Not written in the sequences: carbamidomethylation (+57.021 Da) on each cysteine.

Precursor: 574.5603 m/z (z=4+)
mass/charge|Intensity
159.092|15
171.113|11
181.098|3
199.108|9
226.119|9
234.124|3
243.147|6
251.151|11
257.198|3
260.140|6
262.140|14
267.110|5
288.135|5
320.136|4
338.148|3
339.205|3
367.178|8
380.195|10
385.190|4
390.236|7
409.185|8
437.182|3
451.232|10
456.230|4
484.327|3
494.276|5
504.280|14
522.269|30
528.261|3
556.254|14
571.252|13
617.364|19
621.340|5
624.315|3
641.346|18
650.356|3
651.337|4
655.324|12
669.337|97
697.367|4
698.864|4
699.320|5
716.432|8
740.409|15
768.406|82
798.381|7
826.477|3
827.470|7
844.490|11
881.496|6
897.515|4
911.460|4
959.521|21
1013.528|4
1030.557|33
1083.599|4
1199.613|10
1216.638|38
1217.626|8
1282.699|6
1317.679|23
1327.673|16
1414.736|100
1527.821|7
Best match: IHEAAFVLPTWADQVLNKKD
Reliability: 99%
Formula: C106H163N27O30
Calculated monoisotopic mass: 2294.2059 Da
Precursor mass error: +2.7 ppm
Share of listed intensity explained: 86%
Bond coverage: 17 of 19
From protein: Spermidine synthase (SPE3, Q59Z50)
Residues: 278-297
Neutral mass: 2294.212 Da
Annotation:
ion	m/z
W immonium	159.092
int PT-28	171.113
int PT-18	181.098
int PT	199.108
b4^2	226.119
int NK	243.147
b2	251.151
int KK	257.198
int TW-28	260.140
y2	262.140
int HE	267.110
int TW	288.135
int HEA-18	320.136
int HEA	338.148
int PTW-18	367.178
b3	380.195
int PTW	385.190
y3	390.236
int HEAA	409.185
b4	451.232
int LNKK	484.327
a5	494.276
y4	504.280
b5	522.269
int PTWAD	571.252
y5	617.364
a6	641.346
b6	669.337
y12-18^2	698.864
y6	716.432
a7	740.409
b7	768.406
y7-18	826.477
y7-17	827.470
y7	844.490
b8	881.496
y8	959.521
y9-17	1013.528
y9	1030.557
y10-17	1199.613
y10	1216.638
y11	1317.679
y12	1414.736
y13	1527.821

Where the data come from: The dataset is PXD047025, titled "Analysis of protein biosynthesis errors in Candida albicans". Source organism: Candida albicans. The digest was prepared with trypsin. What were the spectra measured on? Q Exactive.